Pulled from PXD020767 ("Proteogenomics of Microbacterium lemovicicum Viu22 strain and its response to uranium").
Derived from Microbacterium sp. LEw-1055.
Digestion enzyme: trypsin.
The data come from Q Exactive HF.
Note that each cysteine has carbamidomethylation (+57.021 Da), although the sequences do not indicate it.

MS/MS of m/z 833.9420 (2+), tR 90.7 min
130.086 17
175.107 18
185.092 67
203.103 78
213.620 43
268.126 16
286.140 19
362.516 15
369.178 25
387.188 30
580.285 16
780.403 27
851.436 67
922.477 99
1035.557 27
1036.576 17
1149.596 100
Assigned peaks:
a2: 175.107
b2-H2O: 185.092
b2: 203.103
b3-H2O: 286.140
b4-H2O: 387.188
y5: 580.285
y7: 780.403
y8: 851.436
y9: 922.477
y10: 1035.557
y11: 1149.596
Sequence: TTTTINLAASLANYGR - probable, 90%
Calculated monoisotopic mass: 1665.8686 Da
Error: +0.5 ppm
Share of listed intensity explained: 81%
Backbone bonds with an ion: 7 of 15
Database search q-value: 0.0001
Measured neutral mass: 1665.869 Da
Stretches of unproven order: T3-I5, S10-L11, A12-R16